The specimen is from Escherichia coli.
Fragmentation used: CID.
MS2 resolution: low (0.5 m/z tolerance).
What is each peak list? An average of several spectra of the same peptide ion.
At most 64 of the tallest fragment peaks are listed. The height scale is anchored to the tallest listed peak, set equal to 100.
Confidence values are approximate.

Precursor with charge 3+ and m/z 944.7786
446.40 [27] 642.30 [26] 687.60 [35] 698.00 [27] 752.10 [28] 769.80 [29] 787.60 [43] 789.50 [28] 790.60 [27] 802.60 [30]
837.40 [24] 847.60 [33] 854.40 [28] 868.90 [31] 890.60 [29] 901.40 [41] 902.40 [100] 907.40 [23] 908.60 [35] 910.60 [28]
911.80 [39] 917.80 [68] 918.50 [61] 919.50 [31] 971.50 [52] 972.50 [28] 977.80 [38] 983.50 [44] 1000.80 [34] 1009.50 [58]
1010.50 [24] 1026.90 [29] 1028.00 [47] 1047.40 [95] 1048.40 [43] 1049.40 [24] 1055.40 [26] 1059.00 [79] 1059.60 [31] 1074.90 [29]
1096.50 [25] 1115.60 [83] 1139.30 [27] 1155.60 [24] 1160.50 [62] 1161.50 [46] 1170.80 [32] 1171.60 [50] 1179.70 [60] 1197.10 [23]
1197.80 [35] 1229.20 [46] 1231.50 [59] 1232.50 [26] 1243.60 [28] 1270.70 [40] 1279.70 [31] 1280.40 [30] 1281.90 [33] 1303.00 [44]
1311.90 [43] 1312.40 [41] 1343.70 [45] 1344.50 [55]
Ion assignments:
- 642.30: y6
- 837.40: b15^2+
- 868.90: y23^3+
- 911.80: y24^3+
- 918.50: y8
- 919.50: y8 13C
- 971.50: b8
- 972.50: b8 13C
- 1009.50: y18^2+
- 1047.40: y9
- 1048.40: y9 13C
- 1059.00: y19^2+
- 1096.50: b19^2+
- 1115.60: y20^2+
- 1160.50: y10
- 1161.50: y10 13C
- 1179.70: y21^2+
- 1229.20: y22^2+
- 1231.50: y11
- 1232.50: y11 13C
- 1243.60: b22^2+
- 1303.00: y23^2+
- 1343.70: b24^2+
Top candidate: VEM(ox)VQIVRPEDSMAALEEM(ox)TGHAEK (prob. 98%)
Mods: oxidation on M3 and oxidation on M19
Share of listed intensity explained: 43%
Bonds covered: 15 of 24
From protein: Serine--tRNA ligase (serS, P0A8L1)
Position in protein: 290-314